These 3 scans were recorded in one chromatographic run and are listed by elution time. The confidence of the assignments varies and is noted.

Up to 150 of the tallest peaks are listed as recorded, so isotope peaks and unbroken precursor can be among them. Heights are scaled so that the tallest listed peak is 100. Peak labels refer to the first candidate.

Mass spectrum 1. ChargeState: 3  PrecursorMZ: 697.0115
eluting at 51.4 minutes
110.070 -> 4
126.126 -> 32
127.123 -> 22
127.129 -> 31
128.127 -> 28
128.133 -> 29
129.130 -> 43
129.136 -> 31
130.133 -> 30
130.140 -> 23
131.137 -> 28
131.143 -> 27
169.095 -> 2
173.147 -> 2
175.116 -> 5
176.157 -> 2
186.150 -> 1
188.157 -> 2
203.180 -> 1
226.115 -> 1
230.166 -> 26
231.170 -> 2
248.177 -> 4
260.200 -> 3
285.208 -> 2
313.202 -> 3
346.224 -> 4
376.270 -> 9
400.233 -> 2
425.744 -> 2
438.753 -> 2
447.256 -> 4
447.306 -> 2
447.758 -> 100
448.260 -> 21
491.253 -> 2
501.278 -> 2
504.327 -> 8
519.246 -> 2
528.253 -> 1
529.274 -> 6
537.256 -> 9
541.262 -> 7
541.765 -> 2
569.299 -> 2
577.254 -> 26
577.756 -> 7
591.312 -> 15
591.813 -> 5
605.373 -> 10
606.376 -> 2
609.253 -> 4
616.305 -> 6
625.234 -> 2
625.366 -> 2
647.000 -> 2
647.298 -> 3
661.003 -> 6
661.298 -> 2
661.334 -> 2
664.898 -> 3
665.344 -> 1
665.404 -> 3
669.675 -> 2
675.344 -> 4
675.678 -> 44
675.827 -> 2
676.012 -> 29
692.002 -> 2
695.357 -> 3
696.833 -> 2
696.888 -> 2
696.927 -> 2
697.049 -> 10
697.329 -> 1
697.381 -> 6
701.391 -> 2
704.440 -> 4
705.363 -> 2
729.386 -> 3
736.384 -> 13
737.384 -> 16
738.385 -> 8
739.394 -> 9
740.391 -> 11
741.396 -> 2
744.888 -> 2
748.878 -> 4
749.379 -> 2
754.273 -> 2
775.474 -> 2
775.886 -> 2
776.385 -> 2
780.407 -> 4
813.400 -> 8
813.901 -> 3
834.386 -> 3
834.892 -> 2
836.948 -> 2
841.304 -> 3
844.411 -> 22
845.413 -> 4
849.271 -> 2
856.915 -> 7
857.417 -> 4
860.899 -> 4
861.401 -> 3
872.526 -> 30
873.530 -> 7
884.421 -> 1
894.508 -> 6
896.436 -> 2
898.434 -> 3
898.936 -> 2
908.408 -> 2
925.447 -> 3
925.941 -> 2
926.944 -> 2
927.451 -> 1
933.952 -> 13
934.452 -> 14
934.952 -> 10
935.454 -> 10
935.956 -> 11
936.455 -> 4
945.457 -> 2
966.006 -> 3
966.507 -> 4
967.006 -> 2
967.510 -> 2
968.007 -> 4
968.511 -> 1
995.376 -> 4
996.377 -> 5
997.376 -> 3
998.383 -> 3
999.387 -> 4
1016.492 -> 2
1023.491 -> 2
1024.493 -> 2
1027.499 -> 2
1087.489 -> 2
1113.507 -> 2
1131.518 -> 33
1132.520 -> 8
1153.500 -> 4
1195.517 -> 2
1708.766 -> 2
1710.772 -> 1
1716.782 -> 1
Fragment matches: no assignments
Candidates, best first: unknown
Neutral mass: 2088.013 Da

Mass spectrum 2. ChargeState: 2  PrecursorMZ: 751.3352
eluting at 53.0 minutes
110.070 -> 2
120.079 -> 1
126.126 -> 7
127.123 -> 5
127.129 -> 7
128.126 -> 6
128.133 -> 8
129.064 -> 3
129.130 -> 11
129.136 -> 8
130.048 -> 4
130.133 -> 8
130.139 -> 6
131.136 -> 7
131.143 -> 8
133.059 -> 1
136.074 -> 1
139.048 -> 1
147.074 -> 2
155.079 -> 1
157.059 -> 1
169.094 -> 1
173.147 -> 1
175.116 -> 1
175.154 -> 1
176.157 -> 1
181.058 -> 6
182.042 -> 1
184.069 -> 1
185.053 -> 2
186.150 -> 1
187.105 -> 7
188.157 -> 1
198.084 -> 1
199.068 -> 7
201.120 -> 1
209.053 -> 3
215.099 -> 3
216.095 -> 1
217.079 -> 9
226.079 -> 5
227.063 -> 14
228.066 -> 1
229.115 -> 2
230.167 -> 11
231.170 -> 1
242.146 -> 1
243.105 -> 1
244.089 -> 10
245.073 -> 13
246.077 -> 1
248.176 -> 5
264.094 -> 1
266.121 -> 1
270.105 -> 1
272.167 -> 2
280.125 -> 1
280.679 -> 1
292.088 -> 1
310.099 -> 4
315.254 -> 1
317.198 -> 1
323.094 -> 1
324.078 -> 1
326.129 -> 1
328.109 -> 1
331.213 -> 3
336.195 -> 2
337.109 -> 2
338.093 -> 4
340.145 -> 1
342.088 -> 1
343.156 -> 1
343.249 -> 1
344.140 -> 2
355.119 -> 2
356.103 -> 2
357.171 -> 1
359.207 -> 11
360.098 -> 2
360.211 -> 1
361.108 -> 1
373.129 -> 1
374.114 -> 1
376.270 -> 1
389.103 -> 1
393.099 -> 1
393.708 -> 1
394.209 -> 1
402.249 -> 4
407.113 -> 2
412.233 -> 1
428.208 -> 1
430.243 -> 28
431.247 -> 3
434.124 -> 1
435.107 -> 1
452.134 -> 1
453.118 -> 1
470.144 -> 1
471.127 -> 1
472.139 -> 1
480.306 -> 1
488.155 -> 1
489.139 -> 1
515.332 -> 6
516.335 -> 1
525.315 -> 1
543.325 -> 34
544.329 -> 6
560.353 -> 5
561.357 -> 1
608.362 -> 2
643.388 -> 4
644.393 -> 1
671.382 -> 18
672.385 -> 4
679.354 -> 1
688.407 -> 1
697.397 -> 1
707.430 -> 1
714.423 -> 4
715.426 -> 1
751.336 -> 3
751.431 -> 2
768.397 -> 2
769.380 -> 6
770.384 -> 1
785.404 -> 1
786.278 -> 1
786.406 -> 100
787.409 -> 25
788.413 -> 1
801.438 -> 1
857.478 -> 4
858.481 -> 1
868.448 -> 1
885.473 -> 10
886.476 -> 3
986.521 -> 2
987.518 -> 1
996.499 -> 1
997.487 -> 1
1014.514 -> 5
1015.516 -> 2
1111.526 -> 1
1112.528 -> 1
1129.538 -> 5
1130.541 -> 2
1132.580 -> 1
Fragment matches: 147.074: y1+ +Q, 244.089: y2+ +N(-nh3), 373.129: y3+ +E, 488.155: y4+ +D, 359.207: b1+ +(tmt)-E, 430.243: b2+ +A, 543.325: b3+ +L, 671.382: b4+ +Q, 786.406: b5+ +D, 885.473: b6+ +V, 1014.514: b7+ +E, 1129.538: b8+ +D, 129.064: y1-H2O+, 226.079: y2-H2O+, 227.063: y2-NH3+, 355.119: y3-H2O+, 356.103: y3-NH3+, 470.144: y4-H2O+, 471.127: y4-NH3+, 412.233: b2-H2O+, 525.315: b3-H2O+, 768.397: b5-H2O+, 769.380: b5-NH3+, 868.448: b6-NH3+, 996.499: b7-H2O+, 997.487: b7-NH3+, 1111.526: b8-H2O+, 331.213: a1+, 402.249: a2+, 515.332: a3+, 643.388: a4+, 857.478: a6+, 986.521: a7+, 751.336: parent++, 187.105: internal DV-CO, 201.120: internal VE-CO, 215.099: internal DV, 217.079: internal ED-CO, 229.115: internal VE, 242.146: internal LQ, 245.073: internal ED, 324.078: internal DEN(-nh3)-H2O, 326.129: internal DVE-H2O, 342.088: internal DEN(-nh3), 343.156: internal QDV, 344.140: internal DVE, 357.171: internal LQD, 374.114: internal EDE, 428.208: internal ALQD, 230.167: intact tag, 126.126: tag reporter, 127.123: tag reporter, 127.129: tag reporter, 128.126: tag reporter, 128.133: tag reporter, 129.130: tag reporter, 129.136: tag reporter, 130.133: tag reporter, 130.139: tag reporter, 131.136: tag reporter, 131.143: tag reporter, 228.066: y2-NH3+ iso1, 231.170: intact tag iso1, 246.077: internal ED iso1, 360.211: b1+ iso1, 431.247: b2+ iso1, 516.335: a3+ iso1, 544.329: b3+ iso1, 644.393: a4+ iso1, 672.385: b4+ iso1, 770.384: b5-NH3+ iso1, 787.409: b5+ iso1, 788.413: b5+ iso2, 858.481: a6+ iso1, 886.476: b6+ iso1, 987.518: a7+ iso1, 1015.516: b7+ iso1, 1112.528: b8-H2O+ iso1, 1130.541: b8+ iso1
Candidates, best first:
#1 (tmt)-EALQDVEDEN(-nh3)Q | leaning
Neutral mass: 1500.656 Da

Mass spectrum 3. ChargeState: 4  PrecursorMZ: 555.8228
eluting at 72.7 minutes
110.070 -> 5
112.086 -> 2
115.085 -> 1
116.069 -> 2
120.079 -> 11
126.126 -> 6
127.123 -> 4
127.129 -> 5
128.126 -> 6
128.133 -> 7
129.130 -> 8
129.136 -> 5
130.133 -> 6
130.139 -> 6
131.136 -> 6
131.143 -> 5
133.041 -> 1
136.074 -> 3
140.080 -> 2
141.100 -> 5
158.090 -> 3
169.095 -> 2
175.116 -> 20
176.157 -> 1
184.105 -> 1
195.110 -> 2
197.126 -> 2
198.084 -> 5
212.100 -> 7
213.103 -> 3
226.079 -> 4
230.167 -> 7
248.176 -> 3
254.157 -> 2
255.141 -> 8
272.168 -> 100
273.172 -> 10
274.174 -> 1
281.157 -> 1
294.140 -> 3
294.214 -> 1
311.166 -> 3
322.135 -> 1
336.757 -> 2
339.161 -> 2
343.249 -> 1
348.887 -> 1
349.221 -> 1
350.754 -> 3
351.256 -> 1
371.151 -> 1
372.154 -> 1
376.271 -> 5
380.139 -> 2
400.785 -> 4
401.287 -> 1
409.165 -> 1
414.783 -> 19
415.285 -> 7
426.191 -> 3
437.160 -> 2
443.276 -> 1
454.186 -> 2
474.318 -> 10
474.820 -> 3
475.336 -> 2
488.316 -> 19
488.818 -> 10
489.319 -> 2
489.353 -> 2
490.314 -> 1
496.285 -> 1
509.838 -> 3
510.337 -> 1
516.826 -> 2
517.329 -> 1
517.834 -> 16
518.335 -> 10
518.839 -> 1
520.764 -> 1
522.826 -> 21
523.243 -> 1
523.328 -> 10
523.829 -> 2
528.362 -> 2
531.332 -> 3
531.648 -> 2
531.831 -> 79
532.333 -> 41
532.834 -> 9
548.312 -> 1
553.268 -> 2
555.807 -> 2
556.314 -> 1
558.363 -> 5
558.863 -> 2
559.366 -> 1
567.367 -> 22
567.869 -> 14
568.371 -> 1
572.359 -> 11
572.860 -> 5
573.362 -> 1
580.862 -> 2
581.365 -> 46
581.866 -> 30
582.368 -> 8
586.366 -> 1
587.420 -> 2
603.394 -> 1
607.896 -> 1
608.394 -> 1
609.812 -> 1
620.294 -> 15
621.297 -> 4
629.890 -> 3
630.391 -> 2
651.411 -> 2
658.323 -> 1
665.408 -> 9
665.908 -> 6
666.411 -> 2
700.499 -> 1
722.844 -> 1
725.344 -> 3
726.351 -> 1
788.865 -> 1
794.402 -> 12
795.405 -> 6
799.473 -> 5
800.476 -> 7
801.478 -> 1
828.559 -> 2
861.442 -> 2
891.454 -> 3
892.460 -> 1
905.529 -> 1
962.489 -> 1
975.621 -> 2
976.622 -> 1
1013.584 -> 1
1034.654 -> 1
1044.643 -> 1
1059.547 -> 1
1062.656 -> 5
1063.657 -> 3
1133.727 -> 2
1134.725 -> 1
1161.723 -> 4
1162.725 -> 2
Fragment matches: 175.116: y1+ +R, 272.168: y2+ +P, 794.402: y7+, 891.454: y8+ +P, 962.489: y9+ +A, 1059.547: y10+ +P, 587.420: b1+ +(tmt)-K(tmt), 294.214: b1++, 700.499: b2+ +I, 350.754: b2++, 828.559: b3+ +Q, 414.783: b3++, 975.621: b4+ +F, 488.316: b4++, 1062.656: b5+ +S, 531.831: b5++, 1161.723: b6+ +V, 581.365: b6++, 629.890: b7++ +P, 665.408: b8++ +A, 158.090: y1-NH3+, 254.157: y2-H2O+, 255.141: y2-NH3+, 1044.643: b5-H2O+, 522.826: b5-H2O++, 572.359: b6-H2O++, 1034.654: a5+, 1133.727: a6+, 141.100: internal PA-CO, 169.095: internal PA, 195.110: internal PP, 197.126: internal VP, 198.084: internal S(-h2o)Q, 311.166: internal S(-h2o)QL, 426.191: internal S(-h2o)QLD, 523.243: internal PS(-h2o)QLD, 620.294: internal PPS(-h2o)QLD, 112.086: imm R-NH3, 120.079: imm F, 230.167: intact tag, 126.126: tag reporter, 127.123: tag reporter, 127.129: tag reporter, 128.126: tag reporter, 128.133: tag reporter, 129.130: tag reporter, 129.136: tag reporter, 130.133: tag reporter, 130.139: tag reporter, 131.136: tag reporter, 131.143: tag reporter, 273.172: y2+ iso1, 274.174: y2+ iso2, 351.256: b2++ iso1, 415.285: b3++ iso1, 488.818: b4++ iso1, 489.319: b4++ iso2, 523.328: b5-H2O++ iso1, 523.829: b5-H2O++ iso2, 532.333: b5++ iso1, 532.834: b5++ iso2, 572.860: b6-H2O++ iso1, 573.362: b6-H2O++ iso2, 581.866: b6++ iso1, 582.368: b6++ iso2, 621.297: internal PPS(-h2o)QLD iso1, 630.391: b7++ iso1, 665.908: b8++ iso1, 666.411: b8++ iso2, 795.405: y7+ iso1, 892.460: y8+ iso1, 976.622: b4+ iso1, 1063.657: b5+ iso1, 1134.725: a6+ iso1, 1162.725: b6+ iso1
Candidates, best first:
#1 (tmt)-K(tmt)IQFSVPAPPS(-h2o)QLDPR | tentative
#2 (tmt)-K(tmt)IQFSVPAPPSQLD(-h2o)PR | doubtful
These differ only in where the modification sits.
Protein match: Protein phosphatase 1 regulatory subunit 1B (Ppp1r1b, Q60829); Location: 8-23; Neutral mass: 2219.262 Da

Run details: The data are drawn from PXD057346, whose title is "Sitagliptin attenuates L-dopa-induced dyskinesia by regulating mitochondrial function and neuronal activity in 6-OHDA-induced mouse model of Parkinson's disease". The sample is from Mus musculus. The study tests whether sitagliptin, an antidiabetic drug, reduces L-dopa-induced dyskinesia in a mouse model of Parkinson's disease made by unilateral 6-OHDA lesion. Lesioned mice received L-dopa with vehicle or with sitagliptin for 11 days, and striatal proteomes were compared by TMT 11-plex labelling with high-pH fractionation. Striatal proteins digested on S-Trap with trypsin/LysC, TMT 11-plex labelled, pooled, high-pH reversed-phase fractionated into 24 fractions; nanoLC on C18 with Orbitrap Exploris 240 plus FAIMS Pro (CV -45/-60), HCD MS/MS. Experimental condition: run type: fraction series; material: striatum; mixed conditions: vehicle + L-dopa and sitagliptin + L-dopa; fraction: fraction 01. Cleaved with trypsin. Precursors were fragmented using HCD; instrument: Orbitrap Exploris 240.